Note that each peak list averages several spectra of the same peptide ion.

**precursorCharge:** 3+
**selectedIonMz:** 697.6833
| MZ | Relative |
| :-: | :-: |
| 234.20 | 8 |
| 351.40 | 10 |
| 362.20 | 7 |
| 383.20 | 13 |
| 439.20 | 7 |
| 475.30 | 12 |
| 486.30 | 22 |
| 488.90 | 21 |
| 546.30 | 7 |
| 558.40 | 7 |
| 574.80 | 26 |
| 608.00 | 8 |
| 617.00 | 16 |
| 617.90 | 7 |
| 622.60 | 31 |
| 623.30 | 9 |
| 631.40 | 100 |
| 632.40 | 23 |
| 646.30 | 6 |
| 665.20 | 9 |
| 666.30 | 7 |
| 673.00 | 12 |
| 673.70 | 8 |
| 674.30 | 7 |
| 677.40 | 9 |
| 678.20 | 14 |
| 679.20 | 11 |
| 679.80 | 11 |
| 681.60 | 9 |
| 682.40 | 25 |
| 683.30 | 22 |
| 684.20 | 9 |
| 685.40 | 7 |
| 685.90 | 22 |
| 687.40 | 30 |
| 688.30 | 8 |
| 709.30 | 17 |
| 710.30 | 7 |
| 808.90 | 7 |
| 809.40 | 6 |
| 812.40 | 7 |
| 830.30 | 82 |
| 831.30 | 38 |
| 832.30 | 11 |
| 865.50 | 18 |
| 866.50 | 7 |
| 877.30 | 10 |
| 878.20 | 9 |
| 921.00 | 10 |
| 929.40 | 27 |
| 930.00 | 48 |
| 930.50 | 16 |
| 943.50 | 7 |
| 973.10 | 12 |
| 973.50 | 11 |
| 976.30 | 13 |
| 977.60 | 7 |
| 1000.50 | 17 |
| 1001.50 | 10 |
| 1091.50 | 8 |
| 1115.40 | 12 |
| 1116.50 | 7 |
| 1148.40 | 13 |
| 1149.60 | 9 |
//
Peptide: HALDNSAPAVDGIEPELQSK
Assignment confidence: 99%
Could also be: -
Modifications: none; Chemical formula: C89H143N25O33; Share of listed intensity explained: 56%; Source protein: NADH-quinone oxidoreductase subunit G (nuoG, P33602)
Interpreted peaks: 234.20: y(2) | 362.20: y(3) | 439.20: b(9)++ | 475.30: y(4) | 488.90: b(10)++ | 546.30: b(11)++ | 558.40: y(10)++ | 574.80: b(12)++ | 608.00: y(11)++ | 622.60: b(13)-H2O++ or b(13)-NH3++ | 631.40: b(13)++ | 709.30: b(7) | 710.30: b(7) isotope | 808.90: b(16)++ | 812.40: y(7)-H2O | 830.30: y(7) | 831.30: y(7) isotope | 865.50: b(17)++ | 877.30: b(9) | 929.40: b(18)++ | 943.50: y(8) | 973.10: b(19)++ | 976.30: b(10) | 977.60: y(19)++ | 1000.50: y(9) | 1001.50: y(9) isotope | 1091.50: b(11) | 1115.40: y(10) | 1116.50: y(10) isotope | 1148.40: b(12) | 1149.60: b(12) isotope

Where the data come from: Taxon: Escherichia coli. MS/MS fragmentation: CID. Expect fragment mass errors of up to 0.5 m/z.